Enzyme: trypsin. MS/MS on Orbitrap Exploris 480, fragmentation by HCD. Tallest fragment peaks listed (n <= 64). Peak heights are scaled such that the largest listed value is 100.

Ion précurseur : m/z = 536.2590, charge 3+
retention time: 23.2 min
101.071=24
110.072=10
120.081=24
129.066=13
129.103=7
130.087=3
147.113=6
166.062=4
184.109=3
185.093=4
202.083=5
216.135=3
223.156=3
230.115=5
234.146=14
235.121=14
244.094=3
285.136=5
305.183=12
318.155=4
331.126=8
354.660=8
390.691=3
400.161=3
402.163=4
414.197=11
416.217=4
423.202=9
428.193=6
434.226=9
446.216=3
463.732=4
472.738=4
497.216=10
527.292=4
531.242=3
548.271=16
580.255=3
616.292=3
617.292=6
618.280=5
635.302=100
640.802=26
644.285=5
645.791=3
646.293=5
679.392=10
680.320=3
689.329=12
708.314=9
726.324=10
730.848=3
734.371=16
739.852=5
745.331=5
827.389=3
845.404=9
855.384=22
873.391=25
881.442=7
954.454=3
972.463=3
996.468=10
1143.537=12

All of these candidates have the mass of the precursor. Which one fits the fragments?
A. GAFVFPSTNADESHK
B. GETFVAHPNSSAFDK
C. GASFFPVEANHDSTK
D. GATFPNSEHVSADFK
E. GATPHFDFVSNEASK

E, GATPHFDFVSNEASK. Match counts for b and y ions: 3 for A, 1 for B, 3 for C, 5 for D and 19 for E.

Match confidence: secure, 99%
Labelled peaks: 101.071: a2 | 110.072: imm(H) | 120.081: imm(F) | 129.066: b2 | 129.103: y1-H2O | 130.087: y1-NH3 | 147.113: y1 | 202.083: internal SN | 216.135: y2-H2O | 230.115: b3 | 234.146: y2 | 235.121: internal PH | 244.094: internal NE | 285.136: internal HF | 305.183: y3 | 318.155: y6++ | 331.126: internal SNE | 354.660: b7-H2O++ | 400.161: internal HFD | 402.163: internal SNEA | 416.217: y4-H2O | 428.193: b8-H2O++ | 434.226: y4 | 446.216: b5-H2O | 497.216: internal PHFD | 531.242: y5-NH3 | 548.271: y5 | 617.292: y6-H2O | 618.280: y6-NH3 | 635.302: y6 | 640.802: y11++ | 644.285: internal PHFDF | 680.320: y12-H2O++ | 689.329: y12++ | 708.314: b7-H2O | 726.324: b7 | 730.848: y13-H2O++ | 734.371: y7 | 739.852: y13++ | 855.384: b8-H2O | 873.391: b8 | 881.442: y8 | 954.454: b9-H2O | 972.463: b9 | 996.468: y9 | 1143.537: y10